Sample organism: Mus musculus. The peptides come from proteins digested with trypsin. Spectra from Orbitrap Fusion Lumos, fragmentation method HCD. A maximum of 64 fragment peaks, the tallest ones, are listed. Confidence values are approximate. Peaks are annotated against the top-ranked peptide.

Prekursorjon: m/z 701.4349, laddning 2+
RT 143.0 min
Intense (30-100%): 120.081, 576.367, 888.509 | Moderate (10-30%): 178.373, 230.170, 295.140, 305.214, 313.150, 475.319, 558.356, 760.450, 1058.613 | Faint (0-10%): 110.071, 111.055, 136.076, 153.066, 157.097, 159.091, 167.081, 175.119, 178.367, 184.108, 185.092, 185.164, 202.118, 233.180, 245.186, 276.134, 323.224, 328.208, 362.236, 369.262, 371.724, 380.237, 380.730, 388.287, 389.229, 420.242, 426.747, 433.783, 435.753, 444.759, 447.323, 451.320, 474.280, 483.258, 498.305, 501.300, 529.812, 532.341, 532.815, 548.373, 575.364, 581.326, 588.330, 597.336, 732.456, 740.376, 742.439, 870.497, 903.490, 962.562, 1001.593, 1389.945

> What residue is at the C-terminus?
Leucine or isoleucine [L/I].

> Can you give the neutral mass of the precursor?
The m/z less the proton mass (1.00728), all multiplied by 2, is 1400.855 Da.

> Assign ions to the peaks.
y2 +IL at 245.19; b1 +[TMTpro]-G at 362.24; b2 +L at 475.32; b3 +T at 576.37; b5 +PS at 760.45; b6 +Q at 888.51; b7 +I at 1001.59; b8 +G at 1058.61; b3-H2O at 558.36; b5-H2O at 742.44; b6-H2O at 870.50; a2 at 447.32; a3 at 548.37; a5 at 732.46; internal GV at 157.10; internal PS-H2O at 167.08; internal PS at 185.09; internal PSQ-H2O at 295.14; internal PSQ at 313.15; internal PSQIG at 483.26; cleaved tag at 305.21

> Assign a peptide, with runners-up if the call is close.
[TMTpro]-GLTPSQIGVIL
ID confidence: 0.99